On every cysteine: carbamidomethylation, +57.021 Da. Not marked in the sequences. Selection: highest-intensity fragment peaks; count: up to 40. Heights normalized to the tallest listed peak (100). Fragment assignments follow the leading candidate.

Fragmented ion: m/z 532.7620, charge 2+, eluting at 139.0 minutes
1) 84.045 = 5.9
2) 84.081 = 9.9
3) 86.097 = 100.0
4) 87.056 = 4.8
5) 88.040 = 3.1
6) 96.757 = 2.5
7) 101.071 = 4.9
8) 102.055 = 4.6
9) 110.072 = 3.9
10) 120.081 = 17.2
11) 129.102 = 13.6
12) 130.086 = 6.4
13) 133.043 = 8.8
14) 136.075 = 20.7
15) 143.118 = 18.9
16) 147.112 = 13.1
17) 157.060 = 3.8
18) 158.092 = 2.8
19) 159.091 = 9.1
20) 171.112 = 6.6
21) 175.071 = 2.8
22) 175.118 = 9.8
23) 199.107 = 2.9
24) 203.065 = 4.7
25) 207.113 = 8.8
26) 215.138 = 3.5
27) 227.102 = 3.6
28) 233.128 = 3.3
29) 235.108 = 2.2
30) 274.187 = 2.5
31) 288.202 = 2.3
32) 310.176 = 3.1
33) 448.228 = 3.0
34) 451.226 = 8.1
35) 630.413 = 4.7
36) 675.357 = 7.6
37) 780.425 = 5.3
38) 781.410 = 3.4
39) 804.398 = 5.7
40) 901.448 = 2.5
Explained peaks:
m/z 175.118: y_1 +R
m/z 448.228: y_3 +SW
m/z 675.357: y_5 +NL
m/z 804.398: y_6 +E
m/z 901.448: y_7 +P
m/z 451.226: y_7++
m/z 158.092: y_1-NH3
m/z 233.128: a_2
m/z 199.107: int PE-CO
m/z 227.102: int PE
m/z 84.045: imm(E-H2O)
m/z 86.097: imm(L/I)
m/z 87.056: imm(N)
m/z 102.055: imm(E)
m/z 136.075: imm(Y)
m/z 159.091: imm(W)
Putative peptide: YPENLSWR
How sure: 0.99
Alternatives: n/a
Formula: C49H69N13O14; Error: +0.7 ppm; Matched intensity: 55%; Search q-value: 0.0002; Protein: valine--tRNA ligase (TRIADDRAFT_21001, B3RP34); Order not shown by the fragments: N4-L5, S6-W7

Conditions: Derived from Trichoplax sp. H2. Recorded for this sample: material: whole animals. The peptides result from digestion with trypsin. Which instrument and fragmentation? Q Exactive and HCD.